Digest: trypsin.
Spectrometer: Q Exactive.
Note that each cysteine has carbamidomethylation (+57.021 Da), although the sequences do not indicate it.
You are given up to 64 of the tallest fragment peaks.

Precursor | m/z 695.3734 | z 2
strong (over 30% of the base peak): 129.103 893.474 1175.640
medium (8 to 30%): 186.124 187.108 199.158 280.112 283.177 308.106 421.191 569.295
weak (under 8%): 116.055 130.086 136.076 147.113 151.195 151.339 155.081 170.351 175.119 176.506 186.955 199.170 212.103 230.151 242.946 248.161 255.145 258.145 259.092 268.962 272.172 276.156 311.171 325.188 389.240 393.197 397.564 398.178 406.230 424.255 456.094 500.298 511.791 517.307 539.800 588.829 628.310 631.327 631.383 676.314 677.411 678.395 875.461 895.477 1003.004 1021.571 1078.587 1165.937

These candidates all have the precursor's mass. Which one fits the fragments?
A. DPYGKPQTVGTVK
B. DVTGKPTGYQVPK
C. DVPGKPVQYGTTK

The peptide is DVPGKPVQYGTTK (C).

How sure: very high
Matched peaks:
mz,ion
129.10,y_1-18
130.09,y_1-17
136.08,imm Y
147.11,y_1
155.08,int(PG)
186.12,int(GK)
187.11,a_2
230.15,y_2-18
248.16,y_2
283.18,int(PGK)
325.19,int(PVQ)
406.23,y_4
539.80,y_10^2
569.30,y_5
875.46,y_8-18
893.47,y_8
1021.57,y_9
1078.59,y_10
1175.64,y_11